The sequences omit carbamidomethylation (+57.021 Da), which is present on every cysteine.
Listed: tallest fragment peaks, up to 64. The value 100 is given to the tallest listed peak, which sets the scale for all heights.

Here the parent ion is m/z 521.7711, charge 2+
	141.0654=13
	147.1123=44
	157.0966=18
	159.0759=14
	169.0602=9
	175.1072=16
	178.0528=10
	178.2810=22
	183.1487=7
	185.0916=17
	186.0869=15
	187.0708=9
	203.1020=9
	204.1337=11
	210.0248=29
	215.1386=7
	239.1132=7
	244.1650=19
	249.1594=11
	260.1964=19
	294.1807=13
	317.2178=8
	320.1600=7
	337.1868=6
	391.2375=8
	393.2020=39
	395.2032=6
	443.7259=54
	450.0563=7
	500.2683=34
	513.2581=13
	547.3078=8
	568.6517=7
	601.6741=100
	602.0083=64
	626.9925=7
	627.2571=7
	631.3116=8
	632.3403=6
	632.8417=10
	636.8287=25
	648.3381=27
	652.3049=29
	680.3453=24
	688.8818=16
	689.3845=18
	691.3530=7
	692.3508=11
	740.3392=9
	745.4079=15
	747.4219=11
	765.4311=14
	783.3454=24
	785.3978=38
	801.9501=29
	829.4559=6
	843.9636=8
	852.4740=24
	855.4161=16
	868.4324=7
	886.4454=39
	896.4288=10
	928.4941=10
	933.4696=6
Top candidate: (+43.01)-ITHQEMIK
Probability correct: 0.80
Runners-up: none of these 0.20
Fragment matches: 147.1123 [y1], 260.1964 [y2], 391.2375 [y3], 648.3381 [y5], 785.3978 [y6], 393.2020 [y6²⁺], 886.4454 [y7], 443.7259 [y7²⁺], 157.0966 [b1], 395.2032 [b3], 652.3049 [b5], 783.3454 [b6], 896.4288 [b7], 631.3116 [y5-NH3], 868.4324 [y7-H2O], 513.2581 [parent-NH3²⁺]

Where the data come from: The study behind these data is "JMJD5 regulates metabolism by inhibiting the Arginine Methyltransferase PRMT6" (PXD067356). Species listed for the study: Homo sapiens and Mus musculus. Experimental condition: genotype: JMJD5 wild type. enzyme=trypsin. MS instrument: Orbitrap Fusion Lumos | fragmentation: HCD.